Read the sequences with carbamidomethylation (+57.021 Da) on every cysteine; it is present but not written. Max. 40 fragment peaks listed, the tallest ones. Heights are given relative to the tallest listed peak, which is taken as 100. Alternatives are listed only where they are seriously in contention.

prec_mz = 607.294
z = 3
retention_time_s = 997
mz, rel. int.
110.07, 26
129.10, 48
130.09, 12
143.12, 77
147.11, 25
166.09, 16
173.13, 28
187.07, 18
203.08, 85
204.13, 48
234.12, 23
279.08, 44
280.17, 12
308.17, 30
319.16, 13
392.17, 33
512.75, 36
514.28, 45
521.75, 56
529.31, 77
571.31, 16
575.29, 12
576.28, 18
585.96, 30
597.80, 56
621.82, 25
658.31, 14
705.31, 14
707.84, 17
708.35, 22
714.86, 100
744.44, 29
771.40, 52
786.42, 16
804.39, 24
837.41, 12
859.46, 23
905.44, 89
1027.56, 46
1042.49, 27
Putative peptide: MM(+15.99)LGETNPADSKPGSIR
Estimated confidence: low
Runners-up: M(+15.99)MLGETNPADSKPGSIR [low]
Neutral mass: 1818.860 Da
Peak assignments for the first candidate:
714.86: y14²⁺
529.31: y5
771.40: y15²⁺
1027.56: y10
514.28: y10²⁺
279.08: b2
392.17: b3
744.44: y7
621.82: y12²⁺
859.46: y8
571.31: y11²⁺

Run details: Taxonomy: Scophthalmus maximus. The sample: material: liver lipid droplets; time: 48 hours post-injection; treatment: PBS injection (control). For digestion, trypsin was used. How were the spectra acquired? On Q Exactive HF, using HCD.